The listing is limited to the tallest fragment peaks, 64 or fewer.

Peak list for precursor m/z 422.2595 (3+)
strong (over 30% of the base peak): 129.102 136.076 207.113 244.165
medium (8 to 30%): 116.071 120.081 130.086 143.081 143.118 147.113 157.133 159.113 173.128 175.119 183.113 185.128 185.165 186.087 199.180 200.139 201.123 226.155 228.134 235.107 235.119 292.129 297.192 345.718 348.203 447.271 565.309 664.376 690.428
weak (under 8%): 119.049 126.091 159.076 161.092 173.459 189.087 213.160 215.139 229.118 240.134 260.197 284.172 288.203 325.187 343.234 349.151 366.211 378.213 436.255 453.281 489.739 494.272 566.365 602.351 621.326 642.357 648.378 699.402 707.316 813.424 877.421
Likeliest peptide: KPINIPAGVEVK
Confidence in the match: fairly high
Alternative assignments: none
Modifications: none
Cleavages seen: 5 of 11
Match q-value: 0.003
Marked peaks:
| m/z | ion |
|---|---|
| 147.113 | y1 |
| 602.351 | y6 |
| 699.402 | y7 |
| 226.155 | b2 |
| 453.281 | b4 |
| 566.365 | b5 |
| 129.102 | y1-H2O |
| 130.086 | y1-NH3 |
| 436.255 | b4-NH3 |

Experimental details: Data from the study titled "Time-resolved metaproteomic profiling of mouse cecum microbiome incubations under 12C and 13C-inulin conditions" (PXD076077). Cecal microbial cells incubated anaerobically at 37 °C in 10-fold diluted Gifu medium with 4 g/l inulin or U-13C-inulin; proteins trypsin-digested; label-free DDA LC-MS/MS on Orbitrap Fusion. Digestion: trypsin. Run on Orbitrap Fusion, fragmented with HCD.